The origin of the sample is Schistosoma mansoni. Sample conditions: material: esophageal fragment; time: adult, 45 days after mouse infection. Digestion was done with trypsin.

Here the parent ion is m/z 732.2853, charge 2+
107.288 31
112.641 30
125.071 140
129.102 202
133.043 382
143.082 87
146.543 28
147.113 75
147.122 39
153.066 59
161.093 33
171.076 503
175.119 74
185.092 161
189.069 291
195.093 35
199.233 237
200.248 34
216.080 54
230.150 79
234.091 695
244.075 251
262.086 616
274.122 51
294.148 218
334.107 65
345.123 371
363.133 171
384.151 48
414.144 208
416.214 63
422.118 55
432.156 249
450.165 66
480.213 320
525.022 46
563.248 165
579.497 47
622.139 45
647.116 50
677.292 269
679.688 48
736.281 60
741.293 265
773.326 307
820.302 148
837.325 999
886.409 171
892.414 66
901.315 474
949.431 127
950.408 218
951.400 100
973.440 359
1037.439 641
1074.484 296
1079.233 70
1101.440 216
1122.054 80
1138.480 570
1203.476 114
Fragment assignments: 129.102: y1-H2O+, 133.043: a1+, 147.113: y1+, 230.150: y2-CH4SO+, 234.091: a2+, 244.075: b2-H2O+, 262.086: b2+, 274.122: int. IC[+57.0215], 294.148: y2+, 334.107: int. M[+15.9949]GE, 345.123: b3-H2O+, 363.133: b3+, 416.214: y4-CH4SO+, 422.118: int. C[+57.0215]NM[+15.9949], 432.156: b4-H2O+, 450.165: b4+, 480.213: y4+, 563.248: b5+, 677.292: y6-CH4SO+, 741.293: y6+, 820.302: b7-NH3+, 837.325: b7+, 901.315: y7+, 950.408: y8-CH4SO+, 1037.439: y9-CH4SO+, 1101.440: y9+, 1138.480: y10-CH4SO+
ID: C[+57.0215]TTSIC[+57.0215]NM[+15.9949]GEM[+15.9949]K (prob. 99%)
Modifications: carbamidomethylation on C1, carbamidomethylation on C6, oxidation on M8 and oxidation on M11; Formula: C54H94N16O23S4; Intensity explained: 66%; Bonds covered: 9 of 11; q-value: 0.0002; Precursor neutral mass: 1462.556 Da; Residues whose order the peaks leave open: C1-T2, G9-E10